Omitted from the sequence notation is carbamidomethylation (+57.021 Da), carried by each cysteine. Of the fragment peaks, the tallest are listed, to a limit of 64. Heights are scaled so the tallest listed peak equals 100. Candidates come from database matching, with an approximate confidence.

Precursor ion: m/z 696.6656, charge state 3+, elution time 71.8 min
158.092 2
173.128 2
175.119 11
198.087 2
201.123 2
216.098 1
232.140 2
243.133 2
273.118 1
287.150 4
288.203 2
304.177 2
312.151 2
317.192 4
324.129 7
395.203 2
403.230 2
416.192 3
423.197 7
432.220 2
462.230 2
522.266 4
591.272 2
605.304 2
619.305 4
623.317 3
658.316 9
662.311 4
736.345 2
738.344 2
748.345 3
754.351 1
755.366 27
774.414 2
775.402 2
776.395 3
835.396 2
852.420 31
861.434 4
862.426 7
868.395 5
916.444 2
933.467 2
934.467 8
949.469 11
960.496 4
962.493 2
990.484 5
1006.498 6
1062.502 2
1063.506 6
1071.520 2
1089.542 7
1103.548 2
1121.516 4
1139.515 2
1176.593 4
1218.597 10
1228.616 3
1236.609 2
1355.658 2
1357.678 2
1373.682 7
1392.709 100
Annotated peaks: y1 +R = 175.119 | y3 +AA = 317.192 | y4 +D = 432.220 | y6 +PE = 658.316 | y7 +P = 755.366 | y8 +P = 852.420 | y9 +P = 949.469 | y10 +G = 1006.498 | y11 +D = 1121.516 | b3 +GEH = 324.129 | b4 +V = 423.197 | b5 +V = 522.266 | b6 +T = 623.317 | b7 +M = 754.351 | b8 +N = 868.395 | b11 +VDG = 1139.515 | y1-NH3 = 158.092 | y7-NH3 = 738.344 | y8-NH3 = 835.396 | b6-H2O = 605.304 | b7-H2O = 736.345 | a4 = 395.203
Potential peptides:
* GEHVVTMNVDGPPPPEDAAR [0.99]
Formula: C88H138N26O31S
Monoisotopic mass: 2086.9742 Da
Error: +0.4 ppm
Matched intensity: 39%
Backbone bonds with an ion: 15 of 19
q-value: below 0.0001
From protein: Sm protein B (G4VKW3)
Position in protein: 75-94
Taxon: Schistosoma mansoni
Likely co-fragmented peptide: FREVLESELDR, charge 2, m/z 696.86; its peaks: b2 = 304.177 | y3 = 403.230 | y5 = 619.305 | y6 = 748.345 | b6 = 774.414 | y7 = 861.434 | y8 = 960.496 | b8 = 990.484 | y9 = 1089.542 | b10 = 1218.597

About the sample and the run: Species: Schistosoma mansoni. The sample: material: male posterior third (back end); time: adult, 45 days after mouse infection; sex: male. Cleavage enzyme: trypsin.